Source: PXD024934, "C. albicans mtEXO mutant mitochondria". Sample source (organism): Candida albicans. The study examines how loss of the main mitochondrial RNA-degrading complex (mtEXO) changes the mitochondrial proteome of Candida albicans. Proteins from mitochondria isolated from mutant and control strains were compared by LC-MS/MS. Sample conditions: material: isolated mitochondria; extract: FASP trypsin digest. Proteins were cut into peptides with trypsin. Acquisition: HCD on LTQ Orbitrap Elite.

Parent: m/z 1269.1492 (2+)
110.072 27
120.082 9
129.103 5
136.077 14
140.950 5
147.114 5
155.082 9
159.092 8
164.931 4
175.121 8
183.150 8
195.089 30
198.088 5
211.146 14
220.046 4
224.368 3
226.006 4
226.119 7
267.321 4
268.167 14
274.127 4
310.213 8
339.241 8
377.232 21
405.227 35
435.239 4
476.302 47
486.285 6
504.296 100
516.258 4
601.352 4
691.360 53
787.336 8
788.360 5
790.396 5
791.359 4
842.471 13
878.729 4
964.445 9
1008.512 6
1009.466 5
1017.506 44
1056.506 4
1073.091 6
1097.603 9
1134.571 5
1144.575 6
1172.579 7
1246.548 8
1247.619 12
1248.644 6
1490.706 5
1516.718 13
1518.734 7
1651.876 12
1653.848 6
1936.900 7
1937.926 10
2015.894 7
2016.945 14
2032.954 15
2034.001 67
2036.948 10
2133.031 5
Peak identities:
m/z 175.121: y(1)
m/z 691.360: y(6)
m/z 964.445: y(9)
m/z 1134.571: y(11)
m/z 1247.619: y(12)
m/z 1490.706: y(14)
m/z 1936.900: y(17)
m/z 2034.001: y(18)
m/z 1017.506: y(18)++
m/z 2133.031: y(19)
m/z 195.089: b(2)
m/z 405.227: b(4)
m/z 504.296: b(5)
m/z 601.352: b(6)
m/z 516.258: y(4)-NH3
m/z 788.360: y(7)-H2O
m/z 2016.945: y(18)-NH3
m/z 1008.512: y(18)-H2O++
m/z 274.127: b(3)-H2O
m/z 486.285: b(5)-H2O
m/z 377.232: a(4)
m/z 476.302: a(5)
m/z 155.082: internal GP
m/z 183.150: internal PI-CO
m/z 211.146: internal PI
m/z 268.167: internal GPI
m/z 310.213: internal PIV
m/z 110.072: Imm-H
m/z 136.077: Imm-Y
m/z 159.092: Imm-W
Candidate: HGPIVPPYWQDIAVASN[+0.9840]GTNMIR (highly likely)
Molecular formula: C114H173N31O33S | Precursor error: +12.0 ppm | Explained intensity: 72% | Cleavages seen: 10 of 22 | From protein: Uncharacterized protein (CAALFM_CR05750WA, Q59PS7) | Position in protein: 150-172 | Species: Candida albicans | Stretches of unproven order: H1-G2, P3-I4, P7-W9, Q10-D11, A13-V14, A15-N17, G18-I22